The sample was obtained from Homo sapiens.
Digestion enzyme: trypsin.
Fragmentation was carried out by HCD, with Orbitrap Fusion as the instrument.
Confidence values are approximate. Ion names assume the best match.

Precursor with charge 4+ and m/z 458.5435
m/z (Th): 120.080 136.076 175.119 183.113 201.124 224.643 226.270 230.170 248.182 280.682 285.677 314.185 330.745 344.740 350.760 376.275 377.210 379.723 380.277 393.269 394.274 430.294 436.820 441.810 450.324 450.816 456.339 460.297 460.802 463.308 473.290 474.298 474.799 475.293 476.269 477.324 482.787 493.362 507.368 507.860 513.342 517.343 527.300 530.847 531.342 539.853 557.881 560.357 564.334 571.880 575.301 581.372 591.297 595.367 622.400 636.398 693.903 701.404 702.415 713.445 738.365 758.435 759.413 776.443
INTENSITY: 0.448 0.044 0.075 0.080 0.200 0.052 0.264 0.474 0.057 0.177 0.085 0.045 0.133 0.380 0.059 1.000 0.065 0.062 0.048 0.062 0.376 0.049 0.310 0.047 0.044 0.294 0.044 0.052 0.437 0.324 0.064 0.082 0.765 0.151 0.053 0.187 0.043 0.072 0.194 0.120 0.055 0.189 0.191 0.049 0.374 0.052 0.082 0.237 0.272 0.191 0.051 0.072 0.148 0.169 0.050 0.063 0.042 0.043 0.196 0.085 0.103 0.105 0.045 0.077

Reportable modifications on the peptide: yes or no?
Yes. Present: a TMT 6/10/11-plex tag on the N-terminus, a TMT 6/10/11-plex tag on K1 and a TMT 6/10/11-plex tag on K10.

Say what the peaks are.
376.275 [y1] | 463.308 [y2] | 560.357 [y3] | 280.682 [y3++] | 350.760 [b2++] | 394.274 [b3++] | 450.816 [b4++] | 571.880 [b6++] | 636.398 [b7++] | 441.810 [b4-H2O++] | 230.170 [tag ion]

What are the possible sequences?
[TMT6plex]-K[TMT6plex]ISILEEPSK[TMT6plex]
Reliability: 0.99
Close rivals: none

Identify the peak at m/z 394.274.
The ion at m/z 394.274 is b3++, corresponding to the first 3 residues (KIS), charge 2+.

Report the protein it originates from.
SPATS2-like protein (SPATS2L, Q9NUQ6), residues 133 to 142.